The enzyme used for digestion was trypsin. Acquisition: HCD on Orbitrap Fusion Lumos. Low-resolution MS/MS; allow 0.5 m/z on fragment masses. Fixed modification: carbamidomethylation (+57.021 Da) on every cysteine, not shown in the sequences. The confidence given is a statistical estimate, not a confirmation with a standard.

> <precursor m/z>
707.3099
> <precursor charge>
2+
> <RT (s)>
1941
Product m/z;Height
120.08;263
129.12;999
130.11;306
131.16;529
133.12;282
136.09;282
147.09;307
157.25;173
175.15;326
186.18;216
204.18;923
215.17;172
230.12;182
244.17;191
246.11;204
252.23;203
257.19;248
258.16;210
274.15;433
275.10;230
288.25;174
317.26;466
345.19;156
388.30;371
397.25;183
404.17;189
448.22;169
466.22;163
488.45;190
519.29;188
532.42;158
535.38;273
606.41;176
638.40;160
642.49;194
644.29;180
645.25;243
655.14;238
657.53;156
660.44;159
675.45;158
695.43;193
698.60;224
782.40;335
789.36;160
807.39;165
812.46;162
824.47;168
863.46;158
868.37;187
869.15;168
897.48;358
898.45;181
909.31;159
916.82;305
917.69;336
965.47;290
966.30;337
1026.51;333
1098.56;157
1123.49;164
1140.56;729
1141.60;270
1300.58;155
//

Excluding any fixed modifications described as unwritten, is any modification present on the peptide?
No modification to report.

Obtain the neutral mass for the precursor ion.
Evaluating 2 × (m/z − 1.00728) gives 1412.605 Da.

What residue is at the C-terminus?
K, that is, lysine.

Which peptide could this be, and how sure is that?
ICNEDSCFAIGK - almost certain

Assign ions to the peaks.
| m/z | ion |
|---|---|
| 120.08 | imm F |
| 129.12 | y1-H2O |
| 147.09 | y1 |
| 186.18 | y2-H2O |
| 204.18 | y2 |
| 246.11 | a2 |
| 274.15 | b2 |
| 317.26 | y3 |
| 388.30 | y4 |
| 535.38 | y5 |
| 695.43 | y6 |
| 698.60 | precursor-H2O++ |
| 782.40 | y7 |
| 897.48 | y8 |
| 898.45 | y8 isotope |
| 1026.51 | y9 |
| 1123.49 | y10-NH3 |
| 1140.56 | y10 |
| 1141.60 | y10 isotope |
| 1300.58 | y11 |

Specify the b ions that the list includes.
b2.